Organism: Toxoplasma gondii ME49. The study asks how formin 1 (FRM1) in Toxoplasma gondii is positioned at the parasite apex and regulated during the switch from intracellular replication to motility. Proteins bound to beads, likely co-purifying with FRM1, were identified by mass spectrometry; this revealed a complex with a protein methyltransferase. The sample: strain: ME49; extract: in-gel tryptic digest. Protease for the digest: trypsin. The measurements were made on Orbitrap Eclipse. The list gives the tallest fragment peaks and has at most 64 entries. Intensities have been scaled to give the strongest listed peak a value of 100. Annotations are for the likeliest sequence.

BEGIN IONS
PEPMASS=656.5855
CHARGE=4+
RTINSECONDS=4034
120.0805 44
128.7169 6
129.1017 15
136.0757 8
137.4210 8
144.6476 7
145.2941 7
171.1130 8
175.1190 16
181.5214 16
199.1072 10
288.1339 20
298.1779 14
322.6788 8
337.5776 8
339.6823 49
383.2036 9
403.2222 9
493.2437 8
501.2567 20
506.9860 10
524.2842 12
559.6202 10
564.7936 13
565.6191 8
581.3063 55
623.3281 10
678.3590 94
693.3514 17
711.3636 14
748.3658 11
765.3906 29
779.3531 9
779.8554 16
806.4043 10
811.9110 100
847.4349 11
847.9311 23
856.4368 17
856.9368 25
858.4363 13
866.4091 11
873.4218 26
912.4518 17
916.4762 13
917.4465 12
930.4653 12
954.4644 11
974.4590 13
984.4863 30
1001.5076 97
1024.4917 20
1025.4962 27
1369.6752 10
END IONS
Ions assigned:
175.1190 → y(1)
524.2842 → y(4)
581.3063 → y(5)
678.3590 → y(6)
339.6823 → y(6) 2+
765.3906 → y(7)
383.2036 → y(7) 2+
912.4518 → y(8)
1369.6752 → y(12)
811.9110 → y(14) 2+
322.6788 → b(5) 2+
1001.5076 → b(8)
501.2567 → b(8) 2+
856.4368 → b(14) 2+
748.3658 → y(7)-NH3
984.4863 → b(8)-NH3
847.4349 → b(14)-H2O 2+
847.9311 → b(14)-NH3 2+
711.3636 → internal-PRPC(+57.02)VT
120.0805 → imm(F)
136.0757 → imm(Y)
856.9368 → b(14) 2+ isotope
ID: KFRPDLEDPRPC(+57.02)VTFSPGSYVR
P(correct): 0.90
Modified residues: carbamidomethylation on C12 | Chemical formula: C117H179N33O34S | Monoisotopic mass: 2622.3013 Da | Error: +4.4 ppm | Cleavages seen: 9 of 21 | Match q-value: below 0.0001 | Protein's organism: Toxoplasma gondii | Precursor neutral mass: 2622.313 Da